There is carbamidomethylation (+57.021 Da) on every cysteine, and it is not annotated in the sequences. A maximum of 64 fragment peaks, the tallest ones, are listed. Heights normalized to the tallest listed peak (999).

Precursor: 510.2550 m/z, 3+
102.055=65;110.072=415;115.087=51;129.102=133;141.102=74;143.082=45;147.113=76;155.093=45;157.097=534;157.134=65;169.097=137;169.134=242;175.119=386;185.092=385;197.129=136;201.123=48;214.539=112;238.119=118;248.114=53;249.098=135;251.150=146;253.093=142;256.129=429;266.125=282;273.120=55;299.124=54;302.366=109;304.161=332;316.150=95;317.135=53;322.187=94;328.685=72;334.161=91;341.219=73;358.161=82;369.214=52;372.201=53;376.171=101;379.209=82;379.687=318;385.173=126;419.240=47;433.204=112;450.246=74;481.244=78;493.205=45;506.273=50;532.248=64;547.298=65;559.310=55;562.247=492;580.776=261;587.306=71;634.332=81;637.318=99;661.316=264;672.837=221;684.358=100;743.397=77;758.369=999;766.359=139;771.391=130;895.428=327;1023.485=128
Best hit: SPAIHQHPVEEER
How sure: 99%
Elemental formula: C65H101N21O22; Calculated monoisotopic mass: 1527.7430 Da; Precursor mass error: +0.1 ppm; Intensity explained: 79%; Bond coverage: 12 of 12; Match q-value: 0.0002; Termini: one end was not made by the enzyme; Order not fixed by the main ion series: none
Fragment assignments:
102.055=65 (imm. E);110.072=415 (imm. H);115.087=51 (unknown);129.102=133 (unknown);141.102=74 (PA-CO internal);143.082=45 (unknown);147.113=76 (unknown);155.093=45 (unknown);157.097=534 (a2);157.134=65 (unknown);169.097=137 (PA internal);169.134=242 (PV-CO internal);175.119=386 (y1);185.092=385 (b2);197.129=136 (PV internal);201.123=48 (unknown);214.539=112 (unknown);238.119=118 (b3-H2O);248.114=53 (unknown);249.098=135 (unknown);251.150=146 (IH internal);253.093=142 (unknown);256.129=429 (b3);266.125=282 (HQ internal);273.120=55 (unknown);299.124=54 (unknown);302.366=109 (unknown);304.161=332 (y2);316.150=95 (unknown);317.135=53 (unknown);322.187=94 (AIH internal);328.685=72 (unknown);334.161=91 (unknown);341.219=73 (a4);358.161=82 (VEE internal);369.214=52 (b4);372.201=53 (unknown);376.171=101 (unknown);379.209=82 (IHQ internal);379.687=318 (y6 2+);385.173=126 (unknown);419.240=47 (PAIH internal);433.204=112 (y3);450.246=74 (AIHQ internal);481.244=78 (y12 3+);493.205=45 (unknown);506.273=50 (b5);532.248=64 (unknown);547.298=65 (PAIHQ internal);559.310=55 (unknown);562.247=492 (y4);580.776=261 (y9 2+);587.306=71 (unknown);634.332=81 (b6);637.318=99 (y10 2+);661.316=264 (y5);672.837=221 (y11 2+);684.358=100 (PAIHQH internal);743.397=77 (a7);758.369=999 (y6);766.359=139 (unknown);771.391=130 (b7);895.428=327 (y7);1023.485=128 (y8)

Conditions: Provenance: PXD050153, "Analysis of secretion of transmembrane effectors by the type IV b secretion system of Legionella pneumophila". The origin of the sample is Legionella pneumophila. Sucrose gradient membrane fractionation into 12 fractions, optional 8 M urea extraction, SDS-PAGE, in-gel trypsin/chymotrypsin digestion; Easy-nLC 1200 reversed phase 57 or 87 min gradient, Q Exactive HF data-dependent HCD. The sample was digested using trypsin. Fragmentation technique: HCD.